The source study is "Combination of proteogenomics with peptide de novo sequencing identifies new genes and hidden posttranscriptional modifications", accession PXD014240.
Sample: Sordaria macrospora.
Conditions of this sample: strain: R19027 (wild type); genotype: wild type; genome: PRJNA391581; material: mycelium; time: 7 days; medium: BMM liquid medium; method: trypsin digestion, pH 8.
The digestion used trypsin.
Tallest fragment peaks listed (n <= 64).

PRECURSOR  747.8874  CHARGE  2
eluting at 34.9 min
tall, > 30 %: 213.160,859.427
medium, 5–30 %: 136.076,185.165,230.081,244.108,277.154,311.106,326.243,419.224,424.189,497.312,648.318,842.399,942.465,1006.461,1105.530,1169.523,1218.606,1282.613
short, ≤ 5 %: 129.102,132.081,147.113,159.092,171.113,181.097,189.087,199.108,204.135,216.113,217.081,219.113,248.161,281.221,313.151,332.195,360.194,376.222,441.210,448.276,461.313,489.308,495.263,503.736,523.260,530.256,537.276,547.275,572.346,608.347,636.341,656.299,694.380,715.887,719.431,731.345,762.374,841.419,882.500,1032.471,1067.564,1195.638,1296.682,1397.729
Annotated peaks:
- y1-H2O, 129.10
- immonium Y, 136.08
- y1, 147.11
- a2, 185.17
- y2, 204.14
- b2, 213.16
- internal-IY, 277.15
- internal-YM[Oxidation], 311.11
- internal-PNT, 313.15
- b3, 326.24
- y3, 332.20
- internal-VIY, 376.22
- y4, 419.22
- internal-IYM[Oxidation], 424.19
- internal-PNTQ, 441.21
- a4, 461.31
- b4, 489.31
- y9²⁺, 503.74
- internal-VIYM[Oxidation], 523.26
- y5-NH3, 530.26
- b5-CH4SO, 572.35
- a5, 608.35
- b5, 636.34
- internal-PNTQSQ, 656.30
- precursor-CH4SO²⁺, 715.89
- y7, 762.37
- y8-H2O, 841.42
- y8-NH3, 842.40
- y8, 859.43
- y9-CH4SO, 942.47
- y9, 1006.46
- y10-CH4SO, 1105.53
- y10, 1169.52
- y11-CH4SO, 1218.61
- y11, 1282.61
Candidate peptides:
1. LVIYM[Oxidation]PNTQSQGK (prob. 99%)
Elemental formula: C65H107N17O21S
Taxon: Sordaria macrospora
Precursor neutral mass: 1493.760 Da
Order not fixed by the main ion series: L1-V2, N7-Q9